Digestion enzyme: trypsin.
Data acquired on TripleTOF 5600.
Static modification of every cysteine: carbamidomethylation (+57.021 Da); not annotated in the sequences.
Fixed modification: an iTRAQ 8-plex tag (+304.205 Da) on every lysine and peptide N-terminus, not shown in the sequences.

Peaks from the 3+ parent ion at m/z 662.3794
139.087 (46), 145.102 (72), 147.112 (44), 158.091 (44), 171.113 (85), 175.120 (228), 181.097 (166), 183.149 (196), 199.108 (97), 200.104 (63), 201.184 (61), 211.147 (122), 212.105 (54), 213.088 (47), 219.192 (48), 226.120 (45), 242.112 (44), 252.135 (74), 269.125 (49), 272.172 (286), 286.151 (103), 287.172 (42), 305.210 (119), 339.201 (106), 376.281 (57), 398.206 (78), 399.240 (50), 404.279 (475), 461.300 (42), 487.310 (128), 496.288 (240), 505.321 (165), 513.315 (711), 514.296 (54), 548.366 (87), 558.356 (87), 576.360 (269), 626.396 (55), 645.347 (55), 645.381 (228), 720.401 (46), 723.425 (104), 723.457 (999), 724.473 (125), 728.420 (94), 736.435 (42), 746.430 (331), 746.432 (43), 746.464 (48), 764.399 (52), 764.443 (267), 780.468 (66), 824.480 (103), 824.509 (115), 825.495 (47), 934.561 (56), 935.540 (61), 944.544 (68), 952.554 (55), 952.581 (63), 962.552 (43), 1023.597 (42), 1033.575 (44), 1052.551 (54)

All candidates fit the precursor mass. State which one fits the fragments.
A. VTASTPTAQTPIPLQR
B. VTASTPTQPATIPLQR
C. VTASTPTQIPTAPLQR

The answer is A.

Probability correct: 0.99
Ions assigned: 175.120 y_1; 513.315 y_4; 626.396 y_5; 723.457 y_6; 824.509 y_7; 952.554 y_8; 1023.597 y_9; 404.279 b_1; 505.321 b_2; 576.360 b_3; 764.443 b_5; 962.552 b_7; 1033.575 b_8; 158.091 y_1-NH3; 286.151 y_2-NH3; 399.240 y_3-NH3; 496.288 y_4-NH3; 934.561 y_8-H2O; 935.540 y_8-NH3; 487.310 b_2-H2O; 558.356 b_3-H2O; 645.381 b_4-H2O; 746.432 b_5-H2O; 944.544 b_7-H2O; 376.281 a_1; 548.366 a_3; 171.113 internal TP-CO; 181.097 internal TP-H2O; 199.108 internal TP; 200.104 internal AQ; 339.201 internal PLQ; 305.210 tag ion